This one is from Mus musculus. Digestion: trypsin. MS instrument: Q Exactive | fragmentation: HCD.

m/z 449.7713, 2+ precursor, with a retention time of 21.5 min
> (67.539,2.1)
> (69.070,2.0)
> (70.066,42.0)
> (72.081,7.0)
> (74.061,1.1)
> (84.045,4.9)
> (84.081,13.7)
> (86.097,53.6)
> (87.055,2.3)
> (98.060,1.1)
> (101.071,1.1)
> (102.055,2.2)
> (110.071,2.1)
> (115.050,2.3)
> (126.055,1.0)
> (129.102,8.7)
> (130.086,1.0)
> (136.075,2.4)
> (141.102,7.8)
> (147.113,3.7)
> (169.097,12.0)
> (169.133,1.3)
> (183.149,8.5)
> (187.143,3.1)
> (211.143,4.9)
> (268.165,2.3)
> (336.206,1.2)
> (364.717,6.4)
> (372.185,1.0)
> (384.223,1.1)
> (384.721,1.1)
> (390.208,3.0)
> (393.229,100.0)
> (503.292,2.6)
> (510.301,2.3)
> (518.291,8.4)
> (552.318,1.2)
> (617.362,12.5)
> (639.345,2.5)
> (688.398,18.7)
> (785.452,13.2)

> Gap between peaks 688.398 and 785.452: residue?
A gap of 97.054 fits proline (P), residue mass 97.053.

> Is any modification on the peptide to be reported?
Yes, it has a diglycine remnant of ubiquitin on K5.

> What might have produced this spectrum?
* IPAVK(gg)EK, 0.95

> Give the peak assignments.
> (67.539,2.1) n/a
> (69.070,2.0) n/a
> (70.066,42.0) immonium P
> (72.081,7.0) immonium V
> (74.061,1.1) n/a
> (84.045,4.9) immonium E-H2O
> (84.081,13.7) immonium K-NH3
> (86.097,53.6) immonium L/I
> (87.055,2.3) n/a
> (98.060,1.1) n/a
> (101.071,1.1) n/a
> (102.055,2.2) immonium E
> (110.071,2.1) n/a
> (115.050,2.3) n/a
> (126.055,1.0) n/a
> (129.102,8.7) y1-H2O
> (130.086,1.0) y1-NH3
> (136.075,2.4) n/a
> (141.102,7.8) internal PA-CO
> (147.113,3.7) y1
> (169.097,12.0) internal PA
> (169.133,1.3) n/a
> (183.149,8.5) a2
> (187.143,3.1) n/a
> (211.143,4.9) b2
> (268.165,2.3) internal PAV
> (336.206,1.2) n/a
> (364.717,6.4) n/a
> (372.185,1.0) internal K(gg)E
> (384.223,1.1) y6-H2O²⁺
> (384.721,1.1) y6-NH3²⁺
> (390.208,3.0) n/a
> (393.229,100.0) y6²⁺
> (503.292,2.6) n/a
> (510.301,2.3) internal PAVK(gg)
> (518.291,8.4) y3
> (552.318,1.2) n/a
> (617.362,12.5) y4
> (639.345,2.5) internal PAVK(gg)E
> (688.398,18.7) y5
> (785.452,13.2) y6

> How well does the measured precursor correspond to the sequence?
From the calculated m/z, 449.7715, an error of -0.4 ppm follows.

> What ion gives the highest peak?
For m/z 393.229, the assignment is y6²⁺: the last 6 residues (PAVKEK), charge 2+.